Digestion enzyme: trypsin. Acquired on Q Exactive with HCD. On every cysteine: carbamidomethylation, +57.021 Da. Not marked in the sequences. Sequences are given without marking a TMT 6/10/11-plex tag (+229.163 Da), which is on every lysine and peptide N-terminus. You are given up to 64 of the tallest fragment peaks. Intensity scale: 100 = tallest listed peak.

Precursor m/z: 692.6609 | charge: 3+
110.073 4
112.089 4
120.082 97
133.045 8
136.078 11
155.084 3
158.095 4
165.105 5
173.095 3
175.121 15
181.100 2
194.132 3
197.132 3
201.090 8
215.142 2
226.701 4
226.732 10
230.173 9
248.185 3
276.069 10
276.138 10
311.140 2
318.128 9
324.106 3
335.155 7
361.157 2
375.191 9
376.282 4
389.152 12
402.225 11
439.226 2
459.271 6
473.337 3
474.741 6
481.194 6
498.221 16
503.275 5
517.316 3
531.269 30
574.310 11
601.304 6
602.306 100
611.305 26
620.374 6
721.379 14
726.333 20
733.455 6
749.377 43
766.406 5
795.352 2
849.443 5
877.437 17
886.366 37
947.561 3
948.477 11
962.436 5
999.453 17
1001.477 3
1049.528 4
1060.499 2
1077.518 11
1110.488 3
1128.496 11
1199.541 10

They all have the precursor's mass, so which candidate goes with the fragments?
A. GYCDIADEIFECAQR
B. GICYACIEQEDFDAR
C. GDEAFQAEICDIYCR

Candidate C: GDEAFQAEICDIYCR. Matched b and y ions per candidate: 1 for A, 2 for B and 16 for C.

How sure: 99%
Labelled peaks: 112.089 = immonium R-NH3 | 120.082 = immonium F | 133.045 = immonium C(cam) | 136.078 = immonium Y | 158.095 = y1-NH3 | 173.095 = int(EA-CO) | 175.121 = y1 | 201.090 = int(EA) | 230.173 = intact tag | 276.069 = int(CD) | 276.138 = int(FQ) | 318.128 = y2-NH3 | 324.106 = int(YC) | 335.155 = y2 | 389.152 = int(ICD) | 402.225 = b2 | 481.194 = y3-NH3 | 498.221 = y3 | 503.275 = a3 | 531.269 = b3 | 574.310 = a4 | 602.306 = b4 | 611.305 = y4 | 721.379 = a5 | 726.333 = y5 | 749.377 = b5 | 849.443 = a6 | 877.437 = b6 | 886.366 = y6 | 948.477 = b7 | 999.453 = y7 | 1049.528 = a8 | 1060.499 = b8-NH3 | 1077.518 = b8 | 1110.488 = y8-H2O | 1128.496 = y8 | 1199.541 = y9